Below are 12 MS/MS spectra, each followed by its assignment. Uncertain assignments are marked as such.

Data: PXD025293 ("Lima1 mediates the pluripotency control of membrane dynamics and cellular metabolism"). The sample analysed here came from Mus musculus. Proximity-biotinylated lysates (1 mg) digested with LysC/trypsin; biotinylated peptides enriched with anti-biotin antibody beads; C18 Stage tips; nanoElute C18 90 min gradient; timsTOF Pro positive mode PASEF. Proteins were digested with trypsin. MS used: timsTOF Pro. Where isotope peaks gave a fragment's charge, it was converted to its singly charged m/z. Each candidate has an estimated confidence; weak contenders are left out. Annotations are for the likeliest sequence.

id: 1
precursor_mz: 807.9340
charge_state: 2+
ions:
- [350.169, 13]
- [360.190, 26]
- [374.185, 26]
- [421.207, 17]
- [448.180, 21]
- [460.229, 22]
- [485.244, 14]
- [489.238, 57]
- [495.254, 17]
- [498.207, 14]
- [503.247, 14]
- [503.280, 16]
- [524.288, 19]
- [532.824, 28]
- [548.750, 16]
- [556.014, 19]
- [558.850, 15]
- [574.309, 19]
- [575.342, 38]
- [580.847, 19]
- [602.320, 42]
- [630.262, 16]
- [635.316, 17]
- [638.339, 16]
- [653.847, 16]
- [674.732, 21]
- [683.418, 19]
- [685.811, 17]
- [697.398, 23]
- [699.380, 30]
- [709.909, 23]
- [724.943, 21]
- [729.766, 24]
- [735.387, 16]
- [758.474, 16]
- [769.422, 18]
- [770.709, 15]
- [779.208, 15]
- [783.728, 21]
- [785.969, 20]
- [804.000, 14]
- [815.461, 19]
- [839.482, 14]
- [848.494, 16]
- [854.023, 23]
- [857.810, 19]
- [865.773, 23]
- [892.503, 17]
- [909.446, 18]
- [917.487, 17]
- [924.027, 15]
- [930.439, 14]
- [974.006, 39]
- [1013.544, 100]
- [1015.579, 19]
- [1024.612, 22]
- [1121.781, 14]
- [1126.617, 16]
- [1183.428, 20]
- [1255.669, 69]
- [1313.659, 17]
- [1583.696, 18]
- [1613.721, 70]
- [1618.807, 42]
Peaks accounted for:
ion	m/z
y9	1013.544
y11	1255.669
b4	489.238
b5	602.320
b6	699.380
b3	360.190
y7	769.422
b8	917.487
y10	1126.617
Candidate: M(ox)LVELPFAGFFLSK
Est. probability: 0.80
Could also be: anything else (0.20)

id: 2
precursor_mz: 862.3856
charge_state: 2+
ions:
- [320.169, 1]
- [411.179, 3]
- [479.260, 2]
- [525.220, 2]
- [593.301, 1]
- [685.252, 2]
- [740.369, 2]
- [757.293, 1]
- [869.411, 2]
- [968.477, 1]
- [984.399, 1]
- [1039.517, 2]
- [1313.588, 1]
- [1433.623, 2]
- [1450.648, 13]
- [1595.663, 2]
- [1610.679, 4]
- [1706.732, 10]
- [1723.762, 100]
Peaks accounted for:
ion	m/z
precursor	1723.762
y12	1450.648
y13	1610.679
b3	411.179
b4	525.220
y7	869.411
y6	740.369
b5	685.252
y4	479.260
y12-NH3	1433.623
y9	1039.517
y11	1313.588
b8	984.399
y5	593.301
y8	968.477
Candidate: LC(cam)HNC(cam)AVEFNFGQK
Est. probability: 0.99
Theoretical neutral mass: 1722.7606 Da; Bond coverage: 10 of 13; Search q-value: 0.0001; Protein match: Heterogeneous nuclear ribonucleoprotein U (Hnrnpu, Q8VEK3); Termini: one end was not made by the enzyme

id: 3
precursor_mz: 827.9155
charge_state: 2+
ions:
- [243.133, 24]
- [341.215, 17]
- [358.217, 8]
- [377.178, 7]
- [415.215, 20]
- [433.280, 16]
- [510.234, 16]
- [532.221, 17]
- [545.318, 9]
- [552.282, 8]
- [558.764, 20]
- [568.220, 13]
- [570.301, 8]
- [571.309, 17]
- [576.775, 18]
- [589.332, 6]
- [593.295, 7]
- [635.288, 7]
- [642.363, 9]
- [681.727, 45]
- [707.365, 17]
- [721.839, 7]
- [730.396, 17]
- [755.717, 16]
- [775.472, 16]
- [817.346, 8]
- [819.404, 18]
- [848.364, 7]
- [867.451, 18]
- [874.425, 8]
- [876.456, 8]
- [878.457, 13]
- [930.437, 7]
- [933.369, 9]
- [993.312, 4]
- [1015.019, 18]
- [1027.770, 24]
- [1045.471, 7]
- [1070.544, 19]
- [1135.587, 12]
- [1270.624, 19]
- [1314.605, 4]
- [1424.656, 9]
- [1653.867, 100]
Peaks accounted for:
ion	m/z
b11	1270.624
precursor-NH3++	819.404
b3	341.215
y6	642.363
y12-H2O	1424.656
y8	876.456
y12++	721.839
y11	1314.605
Candidate: LVQYM(ox)QFSGSLHTK
Est. probability: 0.75
Could also be: anything else (0.25)

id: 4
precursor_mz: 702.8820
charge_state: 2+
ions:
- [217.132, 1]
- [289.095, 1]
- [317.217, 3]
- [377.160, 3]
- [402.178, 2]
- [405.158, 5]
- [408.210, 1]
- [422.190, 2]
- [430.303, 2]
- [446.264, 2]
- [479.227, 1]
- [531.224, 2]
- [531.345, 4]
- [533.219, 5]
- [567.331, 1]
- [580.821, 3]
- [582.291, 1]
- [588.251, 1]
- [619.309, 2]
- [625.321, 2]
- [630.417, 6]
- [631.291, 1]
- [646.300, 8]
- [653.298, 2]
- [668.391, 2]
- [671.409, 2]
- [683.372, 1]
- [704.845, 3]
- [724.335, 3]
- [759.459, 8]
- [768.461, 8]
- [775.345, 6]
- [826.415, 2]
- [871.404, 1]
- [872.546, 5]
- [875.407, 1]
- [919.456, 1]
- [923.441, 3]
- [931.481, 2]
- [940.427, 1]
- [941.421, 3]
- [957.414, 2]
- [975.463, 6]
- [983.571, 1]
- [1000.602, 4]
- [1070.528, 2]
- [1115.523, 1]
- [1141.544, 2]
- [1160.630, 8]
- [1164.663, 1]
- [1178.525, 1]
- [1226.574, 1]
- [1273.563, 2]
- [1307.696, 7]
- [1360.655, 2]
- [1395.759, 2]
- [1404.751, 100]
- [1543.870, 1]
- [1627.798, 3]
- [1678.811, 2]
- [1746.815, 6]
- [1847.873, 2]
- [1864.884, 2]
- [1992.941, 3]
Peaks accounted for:
ion	m/z
precursor	1404.751
y7	759.459
y10	1160.630
b5	646.300
y11	1307.696
b8	975.463
b6	775.345
y6	630.417
b3	405.158
y8	872.546
b4	533.219
y5	531.345
y9	1000.602
a3	377.160
y10++	580.821
y3	317.217
y4	430.303
b9-H2O	1070.528
int C(cam)QL	402.178
int C(cam)QLE	531.224
a2	217.132
y9-NH3	983.571
Candidate: PFC(cam)QLEVTLLGK
Est. probability: 0.99
Theoretical neutral mass: 1403.7483 Da; Bond coverage: 9 of 11; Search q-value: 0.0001; Protein match: Cullin-5 (Cul5, Q9D5V5)

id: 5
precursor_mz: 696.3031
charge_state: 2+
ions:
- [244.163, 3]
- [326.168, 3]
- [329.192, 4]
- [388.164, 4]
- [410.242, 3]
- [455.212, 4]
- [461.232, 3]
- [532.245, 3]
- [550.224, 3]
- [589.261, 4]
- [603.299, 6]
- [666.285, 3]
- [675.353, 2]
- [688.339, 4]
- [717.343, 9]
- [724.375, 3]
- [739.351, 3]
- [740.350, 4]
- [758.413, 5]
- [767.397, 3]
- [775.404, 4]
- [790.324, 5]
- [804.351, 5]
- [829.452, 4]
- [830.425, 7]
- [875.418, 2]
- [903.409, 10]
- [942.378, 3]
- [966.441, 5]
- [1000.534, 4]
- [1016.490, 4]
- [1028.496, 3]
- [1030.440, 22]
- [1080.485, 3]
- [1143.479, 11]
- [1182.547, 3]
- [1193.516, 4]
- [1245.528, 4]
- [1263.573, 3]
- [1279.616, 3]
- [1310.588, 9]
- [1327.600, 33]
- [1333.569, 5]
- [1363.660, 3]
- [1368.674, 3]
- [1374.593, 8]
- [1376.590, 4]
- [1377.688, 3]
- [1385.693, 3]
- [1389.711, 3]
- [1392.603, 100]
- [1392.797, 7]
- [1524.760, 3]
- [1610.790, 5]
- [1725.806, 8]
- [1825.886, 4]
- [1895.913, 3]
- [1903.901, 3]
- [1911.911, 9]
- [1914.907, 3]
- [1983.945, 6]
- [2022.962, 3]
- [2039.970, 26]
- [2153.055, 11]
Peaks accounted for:
ion	m/z
y10	1143.479
b5	589.261
y3-CH4SO	329.192
y6	666.285
y7-CH4SO	739.351
Candidate: FTNPEHASDAM(ox)R
Est. probability: 0.35
Could also be: anything else (0.65)

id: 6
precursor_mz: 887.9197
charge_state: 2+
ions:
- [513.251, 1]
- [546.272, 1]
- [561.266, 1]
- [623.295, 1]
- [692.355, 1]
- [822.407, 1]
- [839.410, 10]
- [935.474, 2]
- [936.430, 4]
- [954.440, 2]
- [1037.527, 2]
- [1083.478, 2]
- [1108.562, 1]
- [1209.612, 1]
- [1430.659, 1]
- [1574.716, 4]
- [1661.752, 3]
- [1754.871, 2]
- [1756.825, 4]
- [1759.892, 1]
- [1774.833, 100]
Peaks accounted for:
ion	m/z
precursor	1774.833
y7	839.410
y14	1574.716
b9	936.430
y15	1661.752
y8	954.440
y9	1083.478
b7	692.355
y4	513.251
y12	1430.659
b6-H2O	561.266
Candidate: LSSGFSLEDPQTHSNR
Est. probability: 0.90
Theoretical neutral mass: 1773.8282 Da; Bond coverage: 7 of 15; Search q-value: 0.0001; Protein match: Heat shock protein HSP 90-beta (Hsp90ab1, P11499); Termini: one end was not made by the enzyme

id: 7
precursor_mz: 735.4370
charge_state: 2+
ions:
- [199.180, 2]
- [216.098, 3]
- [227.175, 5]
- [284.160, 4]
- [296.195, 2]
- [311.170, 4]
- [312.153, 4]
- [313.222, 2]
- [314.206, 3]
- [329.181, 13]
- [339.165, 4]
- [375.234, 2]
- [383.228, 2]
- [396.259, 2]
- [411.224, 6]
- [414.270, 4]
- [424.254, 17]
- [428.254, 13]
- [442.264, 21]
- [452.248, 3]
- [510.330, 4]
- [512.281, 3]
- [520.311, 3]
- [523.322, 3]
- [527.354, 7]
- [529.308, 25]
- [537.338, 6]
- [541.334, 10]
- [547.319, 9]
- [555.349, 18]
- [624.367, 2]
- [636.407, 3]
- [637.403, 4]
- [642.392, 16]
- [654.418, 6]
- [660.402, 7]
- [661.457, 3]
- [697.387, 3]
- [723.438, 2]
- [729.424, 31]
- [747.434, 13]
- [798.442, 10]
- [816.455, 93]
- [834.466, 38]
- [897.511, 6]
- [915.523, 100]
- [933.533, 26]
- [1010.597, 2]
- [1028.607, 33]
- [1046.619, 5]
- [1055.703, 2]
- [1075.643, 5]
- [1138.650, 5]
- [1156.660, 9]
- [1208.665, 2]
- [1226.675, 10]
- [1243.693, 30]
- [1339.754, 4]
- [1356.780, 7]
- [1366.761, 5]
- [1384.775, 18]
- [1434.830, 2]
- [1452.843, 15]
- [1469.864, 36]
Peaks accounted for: nothing assigned
Candidate: unassigned

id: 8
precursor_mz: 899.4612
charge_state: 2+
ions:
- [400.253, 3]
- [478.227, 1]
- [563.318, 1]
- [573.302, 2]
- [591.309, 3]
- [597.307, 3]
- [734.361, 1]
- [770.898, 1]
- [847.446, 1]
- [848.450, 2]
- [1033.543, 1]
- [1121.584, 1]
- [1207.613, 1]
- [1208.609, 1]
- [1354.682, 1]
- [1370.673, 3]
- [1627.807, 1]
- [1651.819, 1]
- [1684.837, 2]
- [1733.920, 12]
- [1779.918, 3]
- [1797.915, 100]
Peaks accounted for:
ion	m/z
precursor	1797.915
y12	1370.673
b6	591.309
y5	597.307
y16	1684.837
b6-H2O	573.302
y6	734.361
y9	1033.543
y15	1627.807
y14++	770.898
b16	1651.819
y11 M+1	1208.609
a6	563.318
y7	847.446
y11	1207.613
Candidate: LGSGIYSSSVLHGM(ox)VFK
Est. probability: 0.90
Theoretical neutral mass: 1796.9131 Da; Bond coverage: 10 of 16; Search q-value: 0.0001; Protein match: T-complex protein 1 subunit theta (Cct8, P42932); Termini: one end was not made by the enzyme

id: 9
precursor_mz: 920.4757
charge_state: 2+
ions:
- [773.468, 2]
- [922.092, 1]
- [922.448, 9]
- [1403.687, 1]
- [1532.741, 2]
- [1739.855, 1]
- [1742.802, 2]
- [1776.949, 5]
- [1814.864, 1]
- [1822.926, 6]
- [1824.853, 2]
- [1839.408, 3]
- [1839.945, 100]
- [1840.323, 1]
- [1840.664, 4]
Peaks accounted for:
ion	m/z
precursor	1839.945
y6	773.468
Candidate: HQC(cam)ATIQLDFQLPIR
Est. probability: 0.60
Could also be: anything else (0.40)

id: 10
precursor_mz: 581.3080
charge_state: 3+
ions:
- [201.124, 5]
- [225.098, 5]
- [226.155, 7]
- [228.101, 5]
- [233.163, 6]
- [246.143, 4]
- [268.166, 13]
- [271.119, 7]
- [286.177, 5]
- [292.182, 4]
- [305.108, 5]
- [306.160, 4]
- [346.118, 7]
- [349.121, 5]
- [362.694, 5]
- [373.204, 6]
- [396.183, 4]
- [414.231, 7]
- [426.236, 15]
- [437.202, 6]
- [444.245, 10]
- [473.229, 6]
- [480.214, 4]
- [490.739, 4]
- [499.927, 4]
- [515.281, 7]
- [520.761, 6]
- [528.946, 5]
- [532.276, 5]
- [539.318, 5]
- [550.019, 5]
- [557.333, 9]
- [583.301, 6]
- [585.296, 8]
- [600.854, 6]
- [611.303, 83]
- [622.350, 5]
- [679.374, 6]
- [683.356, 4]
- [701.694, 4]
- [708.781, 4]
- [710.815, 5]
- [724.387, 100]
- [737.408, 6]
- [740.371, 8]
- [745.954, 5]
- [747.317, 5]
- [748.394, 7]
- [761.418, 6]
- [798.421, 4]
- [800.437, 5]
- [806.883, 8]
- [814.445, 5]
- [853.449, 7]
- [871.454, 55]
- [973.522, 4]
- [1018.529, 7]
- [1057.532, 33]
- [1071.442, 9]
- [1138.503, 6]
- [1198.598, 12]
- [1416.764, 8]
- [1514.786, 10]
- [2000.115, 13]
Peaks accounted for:
ion	m/z
y6	724.387
y5	611.303
b8	871.454
y8	1057.532
b5-H2O	426.236
int LTA-H2O	268.166
b5	444.245
b6	557.333
b9	1018.529
int TALQ	414.231
b8-H2O	853.449
b4	373.204
y8-NH3++	520.761
b6-H2O	539.318
y6++	362.694
int LTA	286.177
y5++	306.160
Candidate: GTLTALQWFIYDSVK
Est. probability: 0.99
Theoretical neutral mass: 1740.9087 Da; Bond coverage: 7 of 14; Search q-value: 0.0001; Protein match: Solute carrier family 25 member 3 (Slc25a3, Q8VEM8); Termini: one end was not made by the enzyme

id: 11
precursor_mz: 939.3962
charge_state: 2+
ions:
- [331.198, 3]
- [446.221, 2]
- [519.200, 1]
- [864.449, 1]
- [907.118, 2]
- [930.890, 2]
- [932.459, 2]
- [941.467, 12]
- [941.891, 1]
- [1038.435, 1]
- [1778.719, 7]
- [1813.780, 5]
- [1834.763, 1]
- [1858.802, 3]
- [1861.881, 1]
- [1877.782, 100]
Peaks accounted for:
ion	m/z
precursor	1877.782
y15	1778.719
y3	331.198
precursor-NH3++	930.890
y4	446.221
b9	1038.435
Candidate: VPC(cam)NFTM(ox)TAAC(cam)YDPSK
Est. probability: 0.90
Theoretical neutral mass: 1876.7794 Da; Bond coverage: 4 of 15; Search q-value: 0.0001; Protein match: Lariat debranching enzyme (Dbr1, Q923B1)

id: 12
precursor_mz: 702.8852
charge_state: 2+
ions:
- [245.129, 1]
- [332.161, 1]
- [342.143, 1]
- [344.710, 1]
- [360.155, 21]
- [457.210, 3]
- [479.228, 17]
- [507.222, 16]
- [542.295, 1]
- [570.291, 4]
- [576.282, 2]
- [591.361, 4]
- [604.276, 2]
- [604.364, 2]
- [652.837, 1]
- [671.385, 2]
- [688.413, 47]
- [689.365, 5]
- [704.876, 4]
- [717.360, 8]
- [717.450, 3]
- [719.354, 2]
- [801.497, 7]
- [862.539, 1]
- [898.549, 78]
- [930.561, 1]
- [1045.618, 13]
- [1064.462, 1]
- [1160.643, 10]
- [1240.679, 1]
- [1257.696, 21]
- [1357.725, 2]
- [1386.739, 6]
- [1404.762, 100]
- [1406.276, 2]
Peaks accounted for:
ion	m/z
precursor	1404.762
y8	898.549
y6	688.413
b3	360.155
y11	1257.696
a4	479.228
b4	507.222
y9	1045.618
y10	1160.643
b6	717.360
y7	801.497
a6	689.365
int PDFPI	570.291
y5	591.361
int PDFP	457.210
b5	604.276
a5	576.282
y6-NH3	671.385
b2	245.129
y11-NH3	1240.679
b3-H2O	342.143
a3	332.161
y6++	344.710
Candidate: FPDFPIPGVLFR
Est. probability: 0.99
Theoretical neutral mass: 1403.7602 Da; Bond coverage: 7 of 11; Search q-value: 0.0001; Protein match: Adenine phosphoribosyltransferase (Aprt, P08030); Termini: one end was not made by the enzyme